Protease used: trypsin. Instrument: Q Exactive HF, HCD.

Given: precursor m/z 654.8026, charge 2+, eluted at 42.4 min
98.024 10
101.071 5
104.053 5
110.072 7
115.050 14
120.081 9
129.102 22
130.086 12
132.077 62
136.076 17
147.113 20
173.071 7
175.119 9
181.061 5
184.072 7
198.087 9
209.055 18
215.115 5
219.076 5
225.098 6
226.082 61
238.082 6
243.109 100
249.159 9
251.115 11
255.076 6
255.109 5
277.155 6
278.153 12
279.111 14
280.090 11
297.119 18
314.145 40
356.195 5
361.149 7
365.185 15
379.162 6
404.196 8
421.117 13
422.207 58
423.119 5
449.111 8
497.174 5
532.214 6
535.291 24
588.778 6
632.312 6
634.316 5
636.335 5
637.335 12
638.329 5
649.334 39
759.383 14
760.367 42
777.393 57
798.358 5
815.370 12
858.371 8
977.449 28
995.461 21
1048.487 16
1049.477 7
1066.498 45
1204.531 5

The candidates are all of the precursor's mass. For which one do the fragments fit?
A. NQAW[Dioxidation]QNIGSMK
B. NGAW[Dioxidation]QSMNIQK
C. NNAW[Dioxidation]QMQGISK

A
How many b and y ions does each candidate match? 12 for A, 3 for B and 1 for C.

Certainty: 90%
Labelled peaks:
- y1, 147.11
- y2, 278.15
- y3, 365.19
- y4, 422.21
- y5, 535.29
- y6, 649.33
- y7, 777.39
- y8, 995.46
- y9, 1066.50
- b2, 243.11
- b3, 314.15
- b4, 532.21
- y1-18, 129.10
- y1-17, 130.09
- y4-18, 404.20
- y6-17, 632.31
- y7-18, 759.38
- y7-17, 760.37
- y8-18, 977.45
- y9-18, 1048.49
- y9-17, 1049.48
- y10-18(2+), 588.78
- b2-18, 225.10
- b2-17, 226.08
- b3-17, 297.12
- a2, 215.12
- int. QNI, 356.20
- imm. Q, 101.07
- imm. M, 104.05